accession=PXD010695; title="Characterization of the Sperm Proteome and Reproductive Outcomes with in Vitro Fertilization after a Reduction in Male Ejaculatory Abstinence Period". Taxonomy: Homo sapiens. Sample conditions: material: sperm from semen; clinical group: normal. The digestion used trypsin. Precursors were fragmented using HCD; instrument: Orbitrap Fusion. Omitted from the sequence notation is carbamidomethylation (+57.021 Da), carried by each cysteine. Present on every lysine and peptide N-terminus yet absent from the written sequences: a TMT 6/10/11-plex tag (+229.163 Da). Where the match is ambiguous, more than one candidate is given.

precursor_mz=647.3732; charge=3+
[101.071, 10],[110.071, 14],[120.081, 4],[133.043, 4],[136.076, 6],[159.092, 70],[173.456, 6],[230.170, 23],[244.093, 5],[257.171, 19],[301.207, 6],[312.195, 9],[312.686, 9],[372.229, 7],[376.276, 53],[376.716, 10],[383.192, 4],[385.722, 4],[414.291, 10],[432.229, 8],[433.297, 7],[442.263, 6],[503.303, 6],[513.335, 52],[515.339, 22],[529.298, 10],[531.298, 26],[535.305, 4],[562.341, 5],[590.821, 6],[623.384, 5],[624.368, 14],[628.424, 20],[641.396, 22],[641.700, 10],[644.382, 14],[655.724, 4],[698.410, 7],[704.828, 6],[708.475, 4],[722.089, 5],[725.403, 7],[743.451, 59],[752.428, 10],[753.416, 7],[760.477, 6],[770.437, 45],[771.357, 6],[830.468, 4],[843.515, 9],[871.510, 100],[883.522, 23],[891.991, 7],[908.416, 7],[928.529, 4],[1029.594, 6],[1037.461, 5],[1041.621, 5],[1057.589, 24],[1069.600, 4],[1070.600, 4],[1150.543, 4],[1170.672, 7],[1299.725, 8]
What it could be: {"ALTLDQWLEQHK": "99%"}
Modified residues: only the fixed ones
Formula: C83[13C]8H144N20[15N]2O24
Monoisotopic mass: 1939.0933 Da
Explained intensity: 78%
Bonds covered: 11 of 11
From protein: NmrA-like family domain-containing protein 1 (NMRAL1, Q9HBL8)
Species: Homo sapiens
Observed mass: 1939.098 Da
Order not shown by the fragments: none
Peak identities: 101.071 -> immonium Q | 110.071 -> immonium H | 159.092 -> immonium W | 230.170 -> tag ion | 244.093 -> DQ internal | 257.171 -> y2^2+ | 301.207 -> b1 | 312.686 -> y3-NH3^2+ | 376.276 -> y1 | 376.716 -> y4-H2O^2+ | 385.722 -> y4^2+ | 414.291 -> b2 | 442.263 -> y5^2+ | 513.335 -> y2 | 515.339 -> b3 | 535.305 -> y6^2+ | 590.821 -> y7-NH3^2+ | 623.384 -> y3-H2O | 624.368 -> y3-NH3 | 628.424 -> b4 | 641.396 -> y3 | 641.700 -> parent-NH3^3+ | 743.451 -> b5 | 752.428 -> y4-H2O | 753.416 -> y4-NH3 | 770.437 -> y4 | 843.515 -> a6 | 871.510 -> b6 | 883.522 -> y5 | 1029.594 -> a7 | 1057.589 -> b7 | 1069.600 -> y6 | 1070.600 -> y6 isotope | 1170.672 -> b8 | 1299.725 -> b9